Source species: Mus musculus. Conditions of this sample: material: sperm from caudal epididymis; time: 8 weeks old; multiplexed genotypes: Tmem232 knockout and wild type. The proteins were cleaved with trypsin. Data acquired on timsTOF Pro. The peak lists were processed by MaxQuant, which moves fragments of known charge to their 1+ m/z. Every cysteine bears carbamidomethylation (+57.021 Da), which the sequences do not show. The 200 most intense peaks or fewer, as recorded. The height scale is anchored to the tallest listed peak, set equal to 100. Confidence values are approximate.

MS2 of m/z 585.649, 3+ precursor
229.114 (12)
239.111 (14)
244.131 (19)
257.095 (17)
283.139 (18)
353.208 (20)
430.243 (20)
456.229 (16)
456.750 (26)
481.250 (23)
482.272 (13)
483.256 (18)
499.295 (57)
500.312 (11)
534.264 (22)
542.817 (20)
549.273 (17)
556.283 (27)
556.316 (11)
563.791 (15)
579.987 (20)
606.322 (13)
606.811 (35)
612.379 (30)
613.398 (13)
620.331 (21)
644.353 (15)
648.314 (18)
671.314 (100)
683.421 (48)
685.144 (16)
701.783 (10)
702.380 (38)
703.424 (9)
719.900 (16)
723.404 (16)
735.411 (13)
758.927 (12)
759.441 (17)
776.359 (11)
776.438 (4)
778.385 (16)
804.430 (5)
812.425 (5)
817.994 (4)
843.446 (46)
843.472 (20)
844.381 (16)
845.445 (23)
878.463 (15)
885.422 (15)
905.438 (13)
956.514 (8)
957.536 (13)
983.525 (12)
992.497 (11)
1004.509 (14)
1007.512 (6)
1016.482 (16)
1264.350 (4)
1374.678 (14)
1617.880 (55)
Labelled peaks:
- y4, 499.295
- y5 +I, 612.379
- y6 +A, 683.421
- y7 +C, 843.446
- y9++ +KL, 542.817
- y12++ +FGD, 702.380
- y13++ +L, 758.927
- y14 +T, 1617.880
- b2 +HT, 239.111
- b5 +LFG, 556.283
- b6 +D, 671.314
- b8++ +KL, 456.750
- y4-NH3, 482.272
- y11-NH3++, 620.331
- b4-H2O, 481.250
- int(DK), 244.131
Matches:
* HTLFGDKLCAIPNLR | 99%
Formula: C78H127N23O21S | Matched intensity: 46% | Bond coverage: 9 of 14 | Source protein: Albumin (Alb, P07724) | Protein positions: 91-105 | Measured neutral mass: 1753.925 Da